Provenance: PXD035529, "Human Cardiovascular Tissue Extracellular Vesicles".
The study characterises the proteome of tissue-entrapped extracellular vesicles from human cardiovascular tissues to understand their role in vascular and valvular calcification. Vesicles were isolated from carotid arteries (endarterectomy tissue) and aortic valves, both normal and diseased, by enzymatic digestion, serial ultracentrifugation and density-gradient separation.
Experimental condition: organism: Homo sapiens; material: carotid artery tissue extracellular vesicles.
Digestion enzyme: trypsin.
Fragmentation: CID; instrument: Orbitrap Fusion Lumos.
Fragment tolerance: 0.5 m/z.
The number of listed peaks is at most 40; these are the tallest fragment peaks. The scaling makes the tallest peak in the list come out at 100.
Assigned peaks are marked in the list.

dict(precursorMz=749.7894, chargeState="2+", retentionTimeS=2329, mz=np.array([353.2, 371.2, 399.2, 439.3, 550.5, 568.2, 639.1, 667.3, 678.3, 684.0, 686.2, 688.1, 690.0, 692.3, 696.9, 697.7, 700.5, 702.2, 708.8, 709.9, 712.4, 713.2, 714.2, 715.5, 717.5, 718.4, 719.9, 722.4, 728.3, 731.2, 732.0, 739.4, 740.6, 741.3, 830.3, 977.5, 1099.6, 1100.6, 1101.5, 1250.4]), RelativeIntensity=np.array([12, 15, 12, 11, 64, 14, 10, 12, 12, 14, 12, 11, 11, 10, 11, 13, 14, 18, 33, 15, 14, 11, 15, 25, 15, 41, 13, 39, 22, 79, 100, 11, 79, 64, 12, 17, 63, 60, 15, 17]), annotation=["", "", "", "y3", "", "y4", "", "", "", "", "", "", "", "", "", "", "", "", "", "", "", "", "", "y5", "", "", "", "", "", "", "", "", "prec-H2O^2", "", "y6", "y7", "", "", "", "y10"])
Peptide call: M[Oxidation]TGSEFDFEEM[Dioxidation]K (85%)
Modified residues: oxidation on M1 and dioxidation on M11
Molecular formula: C62H91N13O26S2
Precursor error: +0.2 ppm
Share of listed intensity explained: 17%
Cleavages seen: 6 of 11
Protein match: Rab GDP dissociation inhibitor beta (GDI2, P50395)